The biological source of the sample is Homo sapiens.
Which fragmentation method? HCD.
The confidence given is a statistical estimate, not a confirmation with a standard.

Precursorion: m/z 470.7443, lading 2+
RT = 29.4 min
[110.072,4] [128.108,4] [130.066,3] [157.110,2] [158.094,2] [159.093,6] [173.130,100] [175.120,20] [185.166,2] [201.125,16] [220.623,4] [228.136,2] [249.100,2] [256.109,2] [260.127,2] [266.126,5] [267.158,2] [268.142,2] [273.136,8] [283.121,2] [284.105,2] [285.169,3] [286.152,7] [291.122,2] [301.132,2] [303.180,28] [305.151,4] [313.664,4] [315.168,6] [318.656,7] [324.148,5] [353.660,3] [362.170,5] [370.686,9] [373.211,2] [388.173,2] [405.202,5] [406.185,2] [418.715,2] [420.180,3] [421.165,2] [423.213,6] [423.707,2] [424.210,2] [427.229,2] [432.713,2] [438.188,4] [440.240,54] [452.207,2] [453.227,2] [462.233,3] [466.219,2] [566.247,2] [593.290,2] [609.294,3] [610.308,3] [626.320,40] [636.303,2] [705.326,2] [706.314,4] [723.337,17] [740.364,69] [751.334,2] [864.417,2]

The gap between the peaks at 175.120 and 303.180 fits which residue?
Observed 128.060, residue mass 128.059, matched to glutamine (Q).

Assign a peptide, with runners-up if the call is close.
SLNWHQR
Conf.: 0.99

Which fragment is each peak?
175.120 y1
303.180 y2
440.240 y3
626.320 y4
313.664 y4^2
740.364 y5
370.686 y5^2
427.229 y6^2
201.125 b2
315.168 b3
157.110 y1-H2O
158.094 y1-NH3
285.169 y2-H2O
286.152 y2-NH3
423.213 y3-NH3
609.294 y4-NH3
305.151 y4-NH3^2
723.337 y5-NH3
362.170 y5-NH3^2
418.715 y6-NH3^2
173.130 a2
462.233 parent-NH3^2
228.136 internal LN
266.126 internal HQ
273.136 internal NW-CO
301.132 internal NW
324.148 internal WH
438.188 internal NWH
452.207 internal WHQ
566.247 internal NWHQ
110.072 imm(H)
159.093 imm(W)

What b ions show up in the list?
b2 and b3.

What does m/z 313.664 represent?
m/z: 313.664 | Ion: y4^2 | Description: the last 4 residues (WHQR), charge 2+